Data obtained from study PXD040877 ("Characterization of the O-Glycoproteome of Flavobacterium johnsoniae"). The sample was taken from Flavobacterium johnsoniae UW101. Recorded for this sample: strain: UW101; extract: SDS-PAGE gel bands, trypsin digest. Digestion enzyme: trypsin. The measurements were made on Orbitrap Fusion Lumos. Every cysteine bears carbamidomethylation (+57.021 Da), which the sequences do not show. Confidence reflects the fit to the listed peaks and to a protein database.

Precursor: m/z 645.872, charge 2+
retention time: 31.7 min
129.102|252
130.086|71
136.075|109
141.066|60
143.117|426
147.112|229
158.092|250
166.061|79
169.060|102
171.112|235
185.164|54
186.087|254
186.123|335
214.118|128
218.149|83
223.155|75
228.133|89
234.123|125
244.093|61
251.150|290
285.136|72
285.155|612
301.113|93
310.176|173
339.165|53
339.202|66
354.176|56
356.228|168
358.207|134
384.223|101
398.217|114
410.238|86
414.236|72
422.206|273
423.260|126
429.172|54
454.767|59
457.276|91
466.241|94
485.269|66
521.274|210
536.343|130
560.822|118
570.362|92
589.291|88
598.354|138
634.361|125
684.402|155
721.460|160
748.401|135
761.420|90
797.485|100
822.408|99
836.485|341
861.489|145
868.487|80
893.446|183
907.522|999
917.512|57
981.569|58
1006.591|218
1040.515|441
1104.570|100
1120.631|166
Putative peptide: GLNVAN(deam)GKILYK
Confidence: 99%
Close rivals: none in contention
Modified residues: deamidation on N6
Calculated monoisotopic mass: 1289.7343 Da
Bonds covered: 9 of 11
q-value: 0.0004
Protein match: Alanine dehydrogenase (Fjoh_0022, A5FP13)
Organism: Flavobacterium johnsoniae
Observed mass: 1289.729 Da
Interpreted peaks: {"y1-H2O": 129.102, "y1-NH3": 130.086, "immonium Y": 136.075, "a2": 143.117, "y1": 147.112, "b2": 171.112, "int GK": 186.123, "int NV": 214.118, "int LN": 228.133, "int AN(deam)G": 244.093, "b3": 285.155, "y2": 310.176, "a4": 356.228, "b4": 384.223, "y7-NH3(2+)": 410.238, "int N(deam)GKI": 414.236, "y3": 423.260, "y4": 536.343, "y10(2+)": 560.822, "y6": 721.460, "y7": 836.485, "b9": 868.487, "y8": 907.522, "b10": 981.569, "y9": 1006.591, "y10": 1120.631}